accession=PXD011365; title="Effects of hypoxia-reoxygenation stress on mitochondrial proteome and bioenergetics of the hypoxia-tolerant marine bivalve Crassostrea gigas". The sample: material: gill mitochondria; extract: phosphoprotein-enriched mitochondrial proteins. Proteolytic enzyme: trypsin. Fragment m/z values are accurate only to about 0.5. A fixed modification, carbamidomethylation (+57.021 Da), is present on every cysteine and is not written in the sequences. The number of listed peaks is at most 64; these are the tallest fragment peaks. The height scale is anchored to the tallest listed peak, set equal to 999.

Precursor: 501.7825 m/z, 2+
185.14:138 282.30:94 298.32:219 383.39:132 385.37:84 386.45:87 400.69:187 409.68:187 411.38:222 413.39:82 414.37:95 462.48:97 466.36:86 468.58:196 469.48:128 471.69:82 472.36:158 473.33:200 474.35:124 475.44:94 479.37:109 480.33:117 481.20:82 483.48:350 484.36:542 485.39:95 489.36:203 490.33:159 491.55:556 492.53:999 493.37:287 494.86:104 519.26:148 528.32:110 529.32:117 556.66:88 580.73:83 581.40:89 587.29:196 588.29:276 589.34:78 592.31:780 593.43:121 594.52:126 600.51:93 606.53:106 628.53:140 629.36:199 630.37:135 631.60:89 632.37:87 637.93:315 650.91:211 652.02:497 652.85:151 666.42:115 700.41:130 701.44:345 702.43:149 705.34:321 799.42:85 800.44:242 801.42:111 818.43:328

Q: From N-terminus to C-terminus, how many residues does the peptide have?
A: Residue count: 9.

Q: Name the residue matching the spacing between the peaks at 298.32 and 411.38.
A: A residue mass of 113.08, that of leucine or isoleucine (L/I), matches the observed gap of 113.06.

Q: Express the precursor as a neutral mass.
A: (m/z − 1.00728) × 2 = 1001.550 Da.

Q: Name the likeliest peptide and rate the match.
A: IALITSDNR [very high, 99%]

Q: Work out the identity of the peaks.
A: 185.14 b2 | 298.32 b3 | 411.38 b4 | 491.55 y4 | 492.53 parent-H2O^2 | 581.40 b6-H2O | 592.31 y5 | 593.43 y5+i | 705.34 y6 | 818.43 y7

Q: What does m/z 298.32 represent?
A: m/z 298.32 is b3: the first 3 residues (IAL), charge 1+.